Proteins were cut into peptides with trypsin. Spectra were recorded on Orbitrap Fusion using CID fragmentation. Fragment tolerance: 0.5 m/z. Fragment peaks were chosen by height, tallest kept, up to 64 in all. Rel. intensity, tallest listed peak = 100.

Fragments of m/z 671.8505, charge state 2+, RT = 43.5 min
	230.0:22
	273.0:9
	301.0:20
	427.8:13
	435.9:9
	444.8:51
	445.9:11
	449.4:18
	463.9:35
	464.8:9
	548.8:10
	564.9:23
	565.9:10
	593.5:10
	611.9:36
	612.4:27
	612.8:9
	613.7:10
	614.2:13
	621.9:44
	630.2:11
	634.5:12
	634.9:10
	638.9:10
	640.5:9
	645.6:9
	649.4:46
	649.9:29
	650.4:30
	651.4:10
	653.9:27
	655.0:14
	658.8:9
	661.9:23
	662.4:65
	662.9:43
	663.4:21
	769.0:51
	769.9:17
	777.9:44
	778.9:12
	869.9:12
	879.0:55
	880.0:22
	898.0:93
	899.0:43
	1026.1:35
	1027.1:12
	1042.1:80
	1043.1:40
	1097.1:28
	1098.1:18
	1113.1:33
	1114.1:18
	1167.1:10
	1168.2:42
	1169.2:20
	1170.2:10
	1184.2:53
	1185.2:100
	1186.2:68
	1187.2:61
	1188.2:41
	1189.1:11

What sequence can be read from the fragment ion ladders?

Charge 2+ and m/z 671.8505 put the neutral mass of the precursor at 1341.686 Da.

y ions in order from the C-terminus, measured from water plus a proton (19.018):
y? 444.8: +425.8 = an unresolved gap
y? 777.9: +333.1 = tentatively F + W, or M(+15.99) + W, order unknown
y? 879.0: +101.1 = T
y? 1042.1: +163.1 = Y
Step from the final y ion to the whole peptide (MH+): 300.6 = A with the terminal +229.16

Stepping through the b ions from the N-terminus, beginning from a proton (1.007):
b1 301.0: +300.0 = A with the terminal +229.16
b2 463.9: +162.9 = Y
b3 564.9: +101.0 = T
b4 621.9: +57.0 = G
b5 769.0: +147.1 = F
b6 898.0: +129.0 = E
b7 1026.1: +128.1 = Q
b8 1097.1: +71.0 = A
b9 1168.2: +71.1 = A
From the end of the b ladder to the whole peptide (MH+, less water): 156.5 = R

The assignment is [TMT6plex]-AYTGFEQAAR, and calculation gives its mass as 1341.688 Da.

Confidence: 99%
Explained peaks: 444.8 = y4, 777.9 = y7, 879.0 = y8, 1042.1 = y9, 301.0 = b1, 463.9 = b2, 564.9 = b3, 621.9 = b4, 769.0 = b5, 898.0 = b6, 1026.1 = b7, 1097.1 = b8, 1168.2 = b9, 427.8 = y4-NH3, 273.0 = a1, 435.9 = a2, 662.4 = precursor-H2O^2, 464.8 = b2 isotope, 565.9 = b3 isotope, 769.9 = b5 isotope, 778.9 = y7 isotope, 880.0 = y8 isotope, 899.0 = b6 isotope, 1027.1 = b7 isotope, 1043.1 = y9 isotope, 1098.1 = b8 isotope, 1169.2 = b9 isotope